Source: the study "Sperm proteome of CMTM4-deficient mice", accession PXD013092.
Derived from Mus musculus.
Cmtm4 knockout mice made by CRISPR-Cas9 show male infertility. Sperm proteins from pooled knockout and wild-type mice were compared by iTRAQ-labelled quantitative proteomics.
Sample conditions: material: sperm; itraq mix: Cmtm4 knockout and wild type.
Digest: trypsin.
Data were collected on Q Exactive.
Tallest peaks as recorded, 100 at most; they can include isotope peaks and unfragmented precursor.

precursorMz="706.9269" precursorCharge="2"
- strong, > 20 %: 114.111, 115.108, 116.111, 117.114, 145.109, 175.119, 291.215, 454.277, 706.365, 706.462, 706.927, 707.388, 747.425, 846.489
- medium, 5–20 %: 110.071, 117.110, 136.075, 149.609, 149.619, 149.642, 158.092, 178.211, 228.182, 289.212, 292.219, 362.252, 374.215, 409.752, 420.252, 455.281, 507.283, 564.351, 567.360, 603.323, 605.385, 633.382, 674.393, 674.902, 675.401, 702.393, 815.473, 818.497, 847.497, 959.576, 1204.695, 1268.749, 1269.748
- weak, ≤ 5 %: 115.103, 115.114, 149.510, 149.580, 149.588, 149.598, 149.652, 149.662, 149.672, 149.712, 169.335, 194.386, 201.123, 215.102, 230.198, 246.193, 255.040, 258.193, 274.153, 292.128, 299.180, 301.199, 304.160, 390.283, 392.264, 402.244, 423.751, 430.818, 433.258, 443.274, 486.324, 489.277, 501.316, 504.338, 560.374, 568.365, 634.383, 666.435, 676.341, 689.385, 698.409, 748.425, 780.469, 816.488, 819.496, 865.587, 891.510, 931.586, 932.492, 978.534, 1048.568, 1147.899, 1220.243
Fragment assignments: 291.215 y1+ +K[+144.1021], 454.277 y2+ +Y, 567.360 y3+ +L, 666.435 y4+ +V, 780.469 y5+ +N, 504.338 b2+ +[+144.1021]-SK[+144.1021], 633.382 b3+ +E, 747.425 b4+ +N, 374.215 b4++, 846.489 b5+ +V, 423.751 b5++, 959.576 b6+ +L, 891.510 y6-H2O+, 486.324 b2-H2O+, 605.385 a3+, 818.497 a5+, 931.586 a6+, 698.409 prec-NH3++, 706.927 prec++, 136.075 imm Y, 145.109 tag ion, 114.111 tag reporter, 115.103 tag reporter, 115.108 tag reporter, 115.114 tag reporter, 116.111 tag reporter, 117.110 tag reporter, 117.114 tag reporter, 292.219 y1+ isotope, 455.281 y2+ isotope, 568.365 y3+ isotope, 634.383 b3+ isotope, 748.425 b4+ isotope, 819.496 a5+ isotope, 847.497 b5+ isotope
Likeliest peptide: [+144.1021]-SK[+144.1021]ENVLYK[+144.1021], probability 99%
PTMs: an iTRAQ 4-plex tag on the N-terminus, an iTRAQ 4-plex tag on K2 and an iTRAQ 4-plex tag on K8
Theoretical neutral mass: 1411.8400 Da
Mass error: -0.6 ppm
Backbone bonds with an ion: 6 of 7
Organism: Mus musculus
Residues the ladder does not order: S1-K2